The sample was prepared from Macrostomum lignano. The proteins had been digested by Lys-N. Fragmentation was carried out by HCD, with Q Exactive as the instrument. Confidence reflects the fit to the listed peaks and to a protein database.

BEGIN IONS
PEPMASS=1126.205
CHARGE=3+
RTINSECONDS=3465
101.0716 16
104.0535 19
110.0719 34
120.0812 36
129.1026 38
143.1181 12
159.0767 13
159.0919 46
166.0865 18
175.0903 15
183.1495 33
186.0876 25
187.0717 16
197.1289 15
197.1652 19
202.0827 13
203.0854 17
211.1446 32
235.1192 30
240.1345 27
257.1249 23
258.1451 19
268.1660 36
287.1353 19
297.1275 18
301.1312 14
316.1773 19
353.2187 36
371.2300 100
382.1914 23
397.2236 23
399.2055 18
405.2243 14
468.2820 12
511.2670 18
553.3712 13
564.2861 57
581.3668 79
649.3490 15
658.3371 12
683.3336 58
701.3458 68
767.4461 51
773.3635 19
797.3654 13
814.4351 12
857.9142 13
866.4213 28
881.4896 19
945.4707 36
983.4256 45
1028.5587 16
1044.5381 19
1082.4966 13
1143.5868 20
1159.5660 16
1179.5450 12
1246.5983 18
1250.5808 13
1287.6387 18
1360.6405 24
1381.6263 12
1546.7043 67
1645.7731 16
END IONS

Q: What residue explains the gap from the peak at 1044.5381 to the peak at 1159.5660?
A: With a residue mass of 115.0269, aspartate (D) matches the gap of 115.0279.

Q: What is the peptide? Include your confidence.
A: KELPIWNFDGSSTGQAVGENSDVMIHPVAMF (99%)

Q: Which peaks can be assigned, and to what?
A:
- 166.0865: y1+
- 297.1275: y2+
- 564.2861: y5+
- 701.3458: y6+
- 814.4351: y7+
- 945.4707: y8+
- 1044.5381: y9+
- 1159.5660: y10+
- 1246.5983: y11+
- 1360.6405: y12+
- 1546.7043: y14+
- 1645.7731: y15+
- 258.1451: b2+
- 371.2300: b3+
- 468.2820: b4+
- 581.3668: b5+
- 767.4461: b6+
- 881.4896: b7+
- 1028.5587: b8+
- 1143.5868: b9+
- 1287.6387: b11+
- 866.4213: b16++
- 240.1345: b2-H2O+
- 353.2187: b3-H2O+
- 857.9142: b16-NH3++
- 553.3712: a5+
- 159.0767: internal-TG
- 175.0903: internal-AM-CO
- 183.1495: internal-LP-CO
- 186.0876: internal-GQ
- 187.0717: internal-GE
- 197.1289: internal-PV
- 202.0827: internal-NS
- 203.0854: internal-AM
- 211.1446: internal-LP
- 235.1192: internal-HP
- 257.1249: internal-GQA
- 268.1660: internal-PVA
- 287.1353: internal-TGQ
- 301.1312: internal-WN
- 382.1914: internal-MIH
- 397.2236: internal-PIW
- 399.2055: internal-PVAM
- 405.2243: internal-HPVA
- 511.2670: internal-PIWN
- 658.3371: internal-PIWNF
- 773.3635: internal-PIWNFD
- 101.0716: Q immonium
- 104.0535: M immonium
- 110.0719: H immonium
- 120.0812: F immonium
- 159.0919: W immonium

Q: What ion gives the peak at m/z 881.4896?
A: The peak at m/z 881.4896 is b7+: the first 7 residues (KELPIWN), charge 1+.